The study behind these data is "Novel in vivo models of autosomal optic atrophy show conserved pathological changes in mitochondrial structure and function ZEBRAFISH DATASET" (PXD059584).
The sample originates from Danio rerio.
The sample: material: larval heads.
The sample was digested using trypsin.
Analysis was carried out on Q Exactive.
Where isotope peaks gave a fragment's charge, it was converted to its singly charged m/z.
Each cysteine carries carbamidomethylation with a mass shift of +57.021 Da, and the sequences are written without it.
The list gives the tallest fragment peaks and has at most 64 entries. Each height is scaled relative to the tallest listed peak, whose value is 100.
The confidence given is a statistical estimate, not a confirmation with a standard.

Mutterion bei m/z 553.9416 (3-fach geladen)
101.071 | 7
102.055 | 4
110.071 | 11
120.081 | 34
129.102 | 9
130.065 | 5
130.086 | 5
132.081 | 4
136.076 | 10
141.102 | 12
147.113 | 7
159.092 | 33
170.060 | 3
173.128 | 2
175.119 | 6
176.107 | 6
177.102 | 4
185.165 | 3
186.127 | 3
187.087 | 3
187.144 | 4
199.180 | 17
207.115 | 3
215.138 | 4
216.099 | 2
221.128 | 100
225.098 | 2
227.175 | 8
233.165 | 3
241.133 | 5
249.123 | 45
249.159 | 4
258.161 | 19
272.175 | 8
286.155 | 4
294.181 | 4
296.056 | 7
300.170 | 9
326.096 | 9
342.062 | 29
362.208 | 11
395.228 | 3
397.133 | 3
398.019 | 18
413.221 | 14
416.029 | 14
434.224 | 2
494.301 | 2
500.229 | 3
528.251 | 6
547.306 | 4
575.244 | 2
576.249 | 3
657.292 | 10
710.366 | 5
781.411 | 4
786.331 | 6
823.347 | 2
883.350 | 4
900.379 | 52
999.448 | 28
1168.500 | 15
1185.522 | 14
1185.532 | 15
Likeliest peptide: TFLIWVNEEDHTR [firm]
Molecular formula: C75H110N20O23 | Calculated monoisotopic mass: 1658.8053 Da | Precursor error: -1.4 ppm | Intensity explained: 66% | Bonds covered: 10 of 12 | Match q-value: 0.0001
Peaks accounted for:
101.071 | 7 <?>
102.055 | 4 <imm. E>
110.071 | 11 <imm. H>
120.081 | 34 <imm. F>
129.102 | 9 <?>
130.065 | 5 <?>
130.086 | 5 <?>
132.081 | 4 <?>
136.076 | 10 <?>
141.102 | 12 <?>
147.113 | 7 <?>
159.092 | 33 <imm. W>
170.060 | 3 <?>
173.128 | 2 <?>
175.119 | 6 <y1>
176.107 | 6 <?>
177.102 | 4 <?>
185.165 | 3 <?>
186.127 | 3 <?>
187.087 | 3 <?>
187.144 | 4 <?>
199.180 | 17 <LI-CO internal>
207.115 | 3 <y3^2>
215.138 | 4 <?>
216.099 | 2 <?>
221.128 | 100 <a2>
225.098 | 2 <?>
227.175 | 8 <LI internal>
233.165 | 3 <?>
241.133 | 5 <?>
249.123 | 45 <b2>
249.159 | 4 <?>
258.161 | 19 <WV-CO internal>
272.175 | 8 <IW-CO internal>
286.155 | 4 <WV internal>
294.181 | 4 <?>
296.056 | 7 <?>
300.170 | 9 <IW internal>
326.096 | 9 <?>
342.062 | 29 <?>
362.208 | 11 <b3>
395.228 | 3 <?>
397.133 | 3 <?>
398.019 | 18 <?>
413.221 | 14 <y3>
416.029 | 14 <?>
434.224 | 2 <?>
494.301 | 2 <?>
500.229 | 3 <y8^2>
528.251 | 6 <y4>
547.306 | 4 <?>
575.244 | 2 <?>
576.249 | 3 <?>
657.292 | 10 <y5>
710.366 | 5 <?>
781.411 | 4 <?>
786.331 | 6 <y6>
823.347 | 2 <?>
883.350 | 4 <y7-NH3>
900.379 | 52 <y7>
999.448 | 28 <y8>
1168.500 | 15 <y9-NH3>
1185.522 | 14 <?>
1185.532 | 15 <y9>